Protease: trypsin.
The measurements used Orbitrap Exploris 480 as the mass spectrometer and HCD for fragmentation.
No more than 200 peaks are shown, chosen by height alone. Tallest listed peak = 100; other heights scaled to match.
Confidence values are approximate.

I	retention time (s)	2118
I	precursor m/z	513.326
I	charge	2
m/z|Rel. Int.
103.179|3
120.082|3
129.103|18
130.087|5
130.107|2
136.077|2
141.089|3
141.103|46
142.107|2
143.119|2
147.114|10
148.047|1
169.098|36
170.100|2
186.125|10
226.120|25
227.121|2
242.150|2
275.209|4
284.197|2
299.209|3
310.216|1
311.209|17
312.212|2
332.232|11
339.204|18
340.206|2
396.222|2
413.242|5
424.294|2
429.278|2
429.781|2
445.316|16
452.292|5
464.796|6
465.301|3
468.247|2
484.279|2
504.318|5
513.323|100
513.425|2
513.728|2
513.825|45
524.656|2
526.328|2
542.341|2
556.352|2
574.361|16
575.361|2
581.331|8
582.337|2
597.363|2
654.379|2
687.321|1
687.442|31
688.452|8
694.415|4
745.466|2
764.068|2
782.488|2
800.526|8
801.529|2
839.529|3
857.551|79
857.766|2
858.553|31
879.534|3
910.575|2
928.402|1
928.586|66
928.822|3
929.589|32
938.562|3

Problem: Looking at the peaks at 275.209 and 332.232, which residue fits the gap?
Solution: The residue matching the gap of 57.023 is glycine (G), residue mass 57.021.

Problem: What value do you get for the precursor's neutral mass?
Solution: It comes to 1024.637 Da, via (m/z − 1.00728) × 2.

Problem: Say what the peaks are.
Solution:
precursor²⁺ 513.323
y8 857.551
y9 928.586
a2 141.103
precursor²⁺ iso1 513.825
b2 169.098
y9 iso1 929.589
y8 iso1 858.553
y6 687.442
b3 226.120
y1-H2O 129.103
b4 339.204
a4 311.209
y5 574.361
y4 445.316
y3 332.232
int(GK) 186.125
y1 147.114
y7 800.526
b6 581.331
y6 iso1 688.452
y9²⁺ 464.796
y1-NH3 130.087
precursor-H2O²⁺ 504.318
b5 452.292
int(GLIE) 413.242
y2 275.209
b7 694.415
int(LGK) 299.209
b9 879.534
y9²⁺ iso1 465.301
y5 iso1 575.361
y5-H2O 556.352
a2 iso1 142.107
a4 iso1 312.212
y7 iso1 801.529
a5 424.294
y1-H2O iso1 130.107
int(GLI) 284.197
y9-H2O 910.575
b4 iso1 340.206
int(AGL) 242.150
y8²⁺ 429.278
b3 iso1 227.121
b6 iso1 582.337
y8²⁺ iso1 429.781
b2 iso1 170.100

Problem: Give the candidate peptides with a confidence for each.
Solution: PAGLIELGKK (confidence 99%)

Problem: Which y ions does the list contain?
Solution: y1, y2, y3, y4, y5, y6, y7, y8 and y9.

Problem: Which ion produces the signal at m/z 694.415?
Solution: The peak at m/z 694.415 is assigned to b7, which represents the first 7 residues (PAGLIEL), charge 1+.

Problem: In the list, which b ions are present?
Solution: b2, b3, b4, b5, b6, b7 and b9.

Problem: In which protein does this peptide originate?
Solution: L-threonine dehydrogenase (C3Y92_00550, A0A4P6HFU0, Solidesulfovibrio carbinolicus), residues 341 to 350.